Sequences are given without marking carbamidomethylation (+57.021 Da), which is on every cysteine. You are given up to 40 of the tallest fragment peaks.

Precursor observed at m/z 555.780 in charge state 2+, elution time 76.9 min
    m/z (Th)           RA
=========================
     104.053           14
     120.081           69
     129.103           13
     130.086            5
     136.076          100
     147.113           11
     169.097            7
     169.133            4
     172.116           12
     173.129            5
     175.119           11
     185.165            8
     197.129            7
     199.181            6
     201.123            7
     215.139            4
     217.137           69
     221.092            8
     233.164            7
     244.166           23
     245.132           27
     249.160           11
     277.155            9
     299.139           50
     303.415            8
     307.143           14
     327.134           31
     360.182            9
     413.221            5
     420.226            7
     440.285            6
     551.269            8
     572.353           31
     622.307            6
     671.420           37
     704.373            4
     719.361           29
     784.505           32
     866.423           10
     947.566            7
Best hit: MLFPAMLCK
Certainty: almost certain
Also possible: none
Molecular formula: C50H83N11O11S3 | Measured neutral mass: 1109.545 Da | Peptide ends: one end was not made by the enzyme | Order taken from the database: M1-L2
Identified fragments: y(1) at 147.113 | y(2) at 307.143 | y(3) at 420.226 | y(4) at 551.269 | y(5) at 622.307 | y(6) at 719.361 | y(6)++ at 360.182 | y(7) at 866.423 | b(2) at 245.132 | y(1)-H2O at 129.103 | y(1)-NH3 at 130.086 | a(2) at 217.137 | int(PAML) at 413.221 | Imm-M at 104.053 | Imm-F at 120.081

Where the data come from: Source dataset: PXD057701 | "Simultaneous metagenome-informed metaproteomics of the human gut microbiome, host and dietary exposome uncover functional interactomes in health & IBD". The study's record names Homo sapiens and Mus musculus. Enzyme: trypsin. The spectra were recorded with HCD fragmentation.